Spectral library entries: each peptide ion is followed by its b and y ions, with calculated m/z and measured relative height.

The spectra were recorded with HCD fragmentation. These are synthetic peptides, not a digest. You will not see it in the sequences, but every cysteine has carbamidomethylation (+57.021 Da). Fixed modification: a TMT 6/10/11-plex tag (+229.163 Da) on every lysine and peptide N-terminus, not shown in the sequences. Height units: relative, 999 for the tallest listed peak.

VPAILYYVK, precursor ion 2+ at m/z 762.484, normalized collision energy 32
m/z 329.239 (I 999) "b1";
m/z 376.276 (I 220) "y1";
m/z 426.291 (I 10) "b2";
m/z 475.344 (I 120) "y2";
m/z 497.328 (I 60) "b3";
m/z 598.368 (I 70) "y8^2";
m/z 610.413 (I 100) "b4";
m/z 638.407 (I 160) "y3";
m/z 723.497 (I 90) "b5";
m/z 801.471 (I 200) "y4";
m/z 886.560 (I 70) "b6";
m/z 914.555 (I 180) "y5";
m/z 1027.639 (I 50) "y6";
m/z 1049.623 (I 70) "b7";
m/z 1098.676 (I 30) "y7";
m/z 1148.692 (I 50) "b8";
m/z 1195.729 (I 949) "y8"

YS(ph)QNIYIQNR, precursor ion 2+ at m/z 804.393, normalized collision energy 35
m/z 175.119 (I 999) "y1";
m/z 289.162 (I 260) "y2";
m/z 393.234 (I 789) "b1";
m/z 417.220 (I 340) "y3";
m/z 530.305 (I 230) "y4";
m/z 560.232 (I 30) "b2";
m/z 693.368 (I 350) "y5";
m/z 802.333 (I 160) "b4";
m/z 806.452 (I 140) "y6";
m/z 915.417 (I 110) "b5";
m/z 920.495 (I 150) "y7";
m/z 1048.553 (I 180) "y8";
m/z 1078.481 (I 60) "b6";
m/z 1191.565 (I 20) "b7";
m/z 1319.623 (I 20) "b8"

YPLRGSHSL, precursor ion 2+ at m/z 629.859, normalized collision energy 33
m/z 110.071 (I 200) "Imm-H";
m/z 219.134 (I 50) "y2";
m/z 356.193 (I 110) "y3";
m/z 380.239 (I 90) "b4^2";
m/z 393.234 (I 929) "b1";
m/z 408.750 (I 40) "b5^2";
m/z 433.746 (I 30) "y8^2";
m/z 443.225 (I 20) "y4";
m/z 452.266 (I 80) "b6^2";
m/z 500.246 (I 110) "y5";
m/z 520.796 (I 509) "b7^2";
m/z 564.312 (I 490) "b8^2";
m/z 603.370 (I 90) "b3";
m/z 656.347 (I 40) "y6";
m/z 759.471 (I 60) "b4";
m/z 769.432 (I 20) "y7";
m/z 866.484 (I 999) "y8";
m/z 903.525 (I 30) "b6";
m/z 1040.584 (I 30) "b7"

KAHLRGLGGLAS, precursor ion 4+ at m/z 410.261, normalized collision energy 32
m/z 106.050 (I 360) "y1";
m/z 177.087 (I 90) "y2";
m/z 294.218 (I 20) "b1^2";
m/z 329.736 (I 10) "b2^2";
m/z 355.575 (I 20) "b5^3";
m/z 398.266 (I 30) "b3^2";
m/z 431.284 (I 60) "b8^3";
m/z 450.291 (I 999) "b9^3";
m/z 454.808 (I 10) "b4^2";
m/z 487.985 (I 529) "b10^3";
m/z 511.664 (I 160) "b11^3";
m/z 532.858 (I 20) "b5^2";
m/z 646.422 (I 30) "b8^2";
m/z 674.932 (I 669) "b9^2";
m/z 731.475 (I 150) "b10^2"

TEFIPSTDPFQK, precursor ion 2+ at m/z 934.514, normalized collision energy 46
m/z 331.218 (I 250) "b1";
m/z 376.276 (I 160) "y1";
m/z 460.260 (I 999) "b2";
m/z 504.334 (I 110) "y2";
m/z 607.329 (I 430) "b3";
m/z 651.403 (I 60) "y3";
m/z 720.413 (I 70) "b4";
m/z 748.456 (I 200) "y4"

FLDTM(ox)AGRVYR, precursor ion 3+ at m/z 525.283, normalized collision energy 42
m/z 175.119 (I 510) "y1";
m/z 297.180 (I 22) "y4^2";
m/z 325.690 (I 98) "y5^2";
m/z 338.182 (I 119) "y2";
m/z 361.209 (I 206) "y6^2";
m/z 377.239 (I 467) "b1";
m/z 437.251 (I 228) "y3";
m/z 485.250 (I 65) "y8^2";
m/z 490.323 (I 380) "b2";
m/z 599.306 (I 11) "y10^2";
m/z 605.350 (I 999) "b3";
m/z 650.373 (I 22) "y5";
m/z 706.397 (I 261) "b4";
m/z 721.410 (I 22) "y6"

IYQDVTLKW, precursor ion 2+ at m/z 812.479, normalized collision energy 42
m/z 343.254 (I 709) "b1";
m/z 506.318 (I 320) "b2";
m/z 562.355 (I 370) "y2";
m/z 634.376 (I 150) "b3";
m/z 675.439 (I 200) "y3";
m/z 749.403 (I 999) "b4";
m/z 776.487 (I 230) "y4";
m/z 848.472 (I 290) "b5";
m/z 875.555 (I 220) "y5";
m/z 949.519 (I 370) "b6";
m/z 990.582 (I 170) "y6";
m/z 1062.603 (I 150) "b7";
m/z 1281.704 (I 160) "y8"

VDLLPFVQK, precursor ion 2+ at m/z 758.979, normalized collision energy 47
m/z 329.239 (I 110) "b1";
m/z 376.276 (I 130) "y1";
m/z 444.266 (I 999) "b2";
m/z 504.334 (I 90) "y2";
m/z 557.350 (I 230) "b3";
m/z 603.403 (I 50) "y3";
m/z 670.434 (I 80) "b4";
m/z 767.486 (I 10) "b5";
m/z 847.524 (I 60) "y5"

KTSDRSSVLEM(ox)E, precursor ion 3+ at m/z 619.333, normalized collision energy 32
m/z 148.060 (I 233) "y1";
m/z 294.218 (I 55) "b1^2";
m/z 295.096 (I 301) "y2";
m/z 344.742 (I 14) "b2^2";
m/z 424.138 (I 41) "y3";
m/z 445.771 (I 260) "b4^2";
m/z 523.822 (I 41) "b5^2";
m/z 537.222 (I 14) "y4";
m/z 567.338 (I 27) "b6^2";
m/z 610.854 (I 110) "b7^2";
m/z 660.388 (I 342) "b8^2";
m/z 716.930 (I 493) "b9^2";
m/z 781.451 (I 999) "b10^2";
m/z 854.969 (I 96) "b11^2";
m/z 890.535 (I 41) "b4";
m/z 966.456 (I 27) "y8"

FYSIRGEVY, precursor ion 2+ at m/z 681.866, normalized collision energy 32
m/z 182.081 (I 150) "y1";
m/z 281.150 (I 130) "y2";
m/z 377.239 (I 230) "b1";
m/z 448.763 (I 320) "b5^2";
m/z 477.274 (I 40) "b6^2";
m/z 540.302 (I 150) "b2";
m/z 541.795 (I 999) "b7^2";
m/z 591.329 (I 390) "b8^2";
m/z 623.315 (I 50) "y5";
m/z 627.334 (I 260) "b3";
m/z 736.399 (I 50) "y6";
m/z 740.418 (I 270) "b4";
m/z 823.431 (I 210) "y7";
m/z 986.494 (I 519) "y8";
m/z 1082.583 (I 50) "b7";
m/z 1181.652 (I 30) "b8"

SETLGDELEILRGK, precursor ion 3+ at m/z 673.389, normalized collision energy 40
m/z 295.203 (I 70) "y3^2";
m/z 317.202 (I 270) "b1";
m/z 351.745 (I 70) "y4^2";
m/z 376.276 (I 250) "y1";
m/z 408.287 (I 549) "y5^2";
m/z 433.297 (I 869) "y2";
m/z 446.245 (I 430) "b2";
m/z 472.808 (I 50) "y6^2";
m/z 529.350 (I 470) "y7^2";
m/z 547.292 (I 460) "b3";
m/z 589.398 (I 70) "y3";
m/z 593.871 (I 879) "y8^2";
m/z 651.385 (I 70) "y9^2";
m/z 660.377 (I 270) "b4";
m/z 679.896 (I 200) "y10^2";
m/z 702.482 (I 80) "y4";
m/z 717.398 (I 210) "b5";
m/z 736.438 (I 160) "y11^2";
m/z 786.962 (I 300) "y12^2";
m/z 793.435 (I 90) "b12^2";
m/z 815.566 (I 110) "y5";
m/z 821.946 (I 30) "b13^2";
m/z 832.425 (I 999) "b6";
m/z 851.483 (I 160) "y13^2";
m/z 944.609 (I 100) "y6";
m/z 961.468 (I 839) "b7";
m/z 1057.693 (I 90) "y7";
m/z 1074.552 (I 220) "b8";
m/z 1186.736 (I 110) "y8";
m/z 1203.594 (I 410) "b9";
m/z 1301.763 (I 60) "y9";
m/z 1358.784 (I 230) "y10";
m/z 1429.762 (I 20) "b11";
m/z 1471.868 (I 80) "y11";
m/z 1572.916 (I 30) "y12"

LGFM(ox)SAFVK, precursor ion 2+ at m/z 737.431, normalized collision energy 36
m/z 343.254 (I 769) "b1";
m/z 376.276 (I 999) "y1";
m/z 400.276 (I 480) "b2";
m/z 475.344 (I 460) "y2";
m/z 547.344 (I 490) "b3";
m/z 622.413 (I 450) "y3";
m/z 693.450 (I 470) "y4";
m/z 694.380 (I 50) "b4";
m/z 780.482 (I 480) "y5";
m/z 852.449 (I 110) "b6";
m/z 927.517 (I 60) "y6";
m/z 999.517 (I 130) "b7";
m/z 1098.586 (I 90) "b8";
m/z 1131.607 (I 90) "y8"

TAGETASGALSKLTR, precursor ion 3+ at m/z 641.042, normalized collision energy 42
m/z 175.119 (I 999) "y1";
m/z 276.167 (I 160) "y2";
m/z 331.218 (I 629) "b1";
m/z 373.758 (I 50) "y4^2";
m/z 389.251 (I 170) "y3";
m/z 402.255 (I 390) "b2";
m/z 417.274 (I 100) "y5^2";
m/z 459.276 (I 400) "b3";
m/z 473.816 (I 100) "y6^2";
m/z 509.335 (I 70) "y7^2";
m/z 537.845 (I 110) "y8^2";
m/z 581.361 (I 160) "y9^2";
m/z 588.319 (I 879) "b4";
m/z 616.880 (I 130) "y10^2";
m/z 667.404 (I 240) "y11^2";
m/z 689.367 (I 569) "b5";
m/z 731.925 (I 80) "y12^2";
m/z 746.509 (I 70) "y4";
m/z 760.404 (I 390) "b6";
m/z 766.938 (I 120) "b12^2";
m/z 795.954 (I 240) "y14^2";
m/z 823.480 (I 50) "b13^2";
m/z 833.541 (I 220) "y5";
m/z 847.436 (I 140) "b7";
m/z 874.004 (I 200) "b14^2";
m/z 904.457 (I 250) "b8";
m/z 946.625 (I 140) "y6";
m/z 975.494 (I 240) "b9";
m/z 1017.662 (I 50) "y7";
m/z 1074.683 (I 200) "y8";
m/z 1088.578 (I 70) "b10";
m/z 1161.715 (I 260) "y9";
m/z 1175.611 (I 40) "b11";
m/z 1232.752 (I 150) "y10";
m/z 1333.800 (I 110) "y11";
m/z 1519.864 (I 50) "y13"